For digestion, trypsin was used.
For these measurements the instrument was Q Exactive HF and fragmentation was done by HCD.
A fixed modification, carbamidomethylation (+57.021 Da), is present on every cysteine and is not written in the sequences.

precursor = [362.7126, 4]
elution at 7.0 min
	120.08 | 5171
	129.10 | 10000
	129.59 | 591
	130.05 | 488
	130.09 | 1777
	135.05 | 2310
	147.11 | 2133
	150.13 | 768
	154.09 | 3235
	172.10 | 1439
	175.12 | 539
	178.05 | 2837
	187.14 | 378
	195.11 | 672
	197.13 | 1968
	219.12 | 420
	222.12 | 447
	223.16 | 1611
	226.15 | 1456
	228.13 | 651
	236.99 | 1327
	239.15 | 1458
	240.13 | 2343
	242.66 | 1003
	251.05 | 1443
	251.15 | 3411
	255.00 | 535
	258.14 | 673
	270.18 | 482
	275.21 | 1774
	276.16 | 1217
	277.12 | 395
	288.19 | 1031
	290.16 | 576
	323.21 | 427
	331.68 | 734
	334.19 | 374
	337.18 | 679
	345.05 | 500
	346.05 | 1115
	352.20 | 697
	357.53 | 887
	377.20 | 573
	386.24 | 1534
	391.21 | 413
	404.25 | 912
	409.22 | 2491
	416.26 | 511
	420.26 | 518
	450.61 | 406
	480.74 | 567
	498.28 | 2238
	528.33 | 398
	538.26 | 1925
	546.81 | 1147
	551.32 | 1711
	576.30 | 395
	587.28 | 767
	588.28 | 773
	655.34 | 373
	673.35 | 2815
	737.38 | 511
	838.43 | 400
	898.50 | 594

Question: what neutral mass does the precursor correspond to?
Computed: 1446.821 Da. Method: (m/z − 1.00728) × 4.

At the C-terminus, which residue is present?
That is lysine (K).

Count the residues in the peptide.
Residue count: 14.

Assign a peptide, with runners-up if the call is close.
VQKPPPKPGAATEK
P(correct): 99%

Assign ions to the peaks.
{"129.10": "y1-H2O", "130.09": "y1-NH3", "147.11": "y1", "228.13": "b2", "258.14": "y2-H2O", "337.18": "y7^2", "377.20": "y3", "498.28": "y10^2", "546.81": "y11^2", "576.30": "y6", "655.34": "y7-H2O", "673.35": "y7", "898.50": "y9"}
Likely interfering peptide: HLTGEFEKK (3+, m/z 363.53): b2 251.15, y2 275.21, b3 352.20, y3 404.25, b4 409.22, b5 538.26, y4 551.32, y6 737.38, y7 838.43